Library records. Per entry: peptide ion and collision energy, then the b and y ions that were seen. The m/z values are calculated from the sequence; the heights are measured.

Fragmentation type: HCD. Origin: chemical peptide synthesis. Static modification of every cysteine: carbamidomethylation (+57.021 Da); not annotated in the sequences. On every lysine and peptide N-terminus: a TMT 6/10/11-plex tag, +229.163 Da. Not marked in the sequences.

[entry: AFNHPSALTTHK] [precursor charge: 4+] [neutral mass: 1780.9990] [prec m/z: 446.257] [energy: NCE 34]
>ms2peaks
257.1710, 37 <y2 2+> / 301.2073, 9 <b1> / 307.6948, 11 <y3 2+> / 350.1924, 15 <b4 2+> / 358.2186, 14 <y4 2+> / 361.8835, 20 <y8 3+>
376.2757, 100 <y1> / 398.7188, 2 <b5 2+> / 414.7607, 7 <y5 2+> / 448.2757, 22 <b2> / 450.2792, 13 <y6 2+> / 477.7534, 17 <b7 2+>
493.7953, 26 <y7 2+> / 513.3347, 43 <y2> / 542.3217, 27 <y8 2+> / 562.3187, 99 <b3> / 584.8193, 3 <b9 2+> / 614.3823, 23 <y3>
699.3776, 27 <b4> / 715.4300, 20 <y4>
END

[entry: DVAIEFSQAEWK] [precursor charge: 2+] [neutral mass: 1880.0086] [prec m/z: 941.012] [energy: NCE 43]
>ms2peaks
345.1971, 100 <b1> / 376.2757, 34 <y1> / 444.2656, 51 <b2> / 515.3027, 74 <b3> / 562.3550, 22 <y2> / 628.3867, 25 <b4>
691.3976, 7 <y3> / 757.4293, 23 <b5> / 762.4348, 5 <y4> / 890.4933, 1 <y5> / 904.4977, 5 <b6> / 977.5254, 2 <y6>
991.5298, 3 <b7> / 1119.5884, 2 <b8> / 1124.5938, 1 <y7> / 1253.6364, 1 <y8>
END

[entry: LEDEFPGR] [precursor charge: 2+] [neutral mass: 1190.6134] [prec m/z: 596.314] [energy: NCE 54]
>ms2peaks
175.1190, 85 <y1> / 232.1404, 5 <y2> / 329.1932, 36 <y3> / 343.2543, 32 <b1> / 472.2969, 30 <b2> / 476.2616, 23 <y4>
587.3238, 100 <b3> / 605.3042, 11 <y5> / 716.3664, 20 <b4> / 849.3737, 3 <y7>
END

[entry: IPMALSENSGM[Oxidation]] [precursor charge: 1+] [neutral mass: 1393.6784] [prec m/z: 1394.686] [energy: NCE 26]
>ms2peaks
343.2543, 32 <b1> / 424.1497, 1 <y4> / 571.3475, 9 <b3> / 640.2243, 5 <y6> / 642.3846, 19 <b4> / 753.3083, 2 <y7>
755.4687, 36 <b5> / 824.3455, 4 <y8> / 842.5007, 17 <b6> / 971.5433, 26 <b7> / 1052.4387, 100 <y10> / 1085.5863, 23 <b8>
1172.6183, 22 <b9> / 1229.6398, 19 <b10>
END

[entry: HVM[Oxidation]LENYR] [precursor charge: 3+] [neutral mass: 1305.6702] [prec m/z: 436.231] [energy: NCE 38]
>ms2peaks
175.1190, 14 <y1> / 184.1182, 12 <b1 2+> / 233.6524, 11 <b2 2+> / 307.1701, 19 <b3 2+> / 338.1823, 7 <y2> / 363.7121, 1 <b4 2+>
367.2291, 100 <b1> / 452.2252, 21 <y3> / 466.2975, 32 <b2> / 581.2678, 24 <y4> / 613.3329, 4 <b3> / 694.3519, 19 <y5>
841.3873, 1 <y6>
END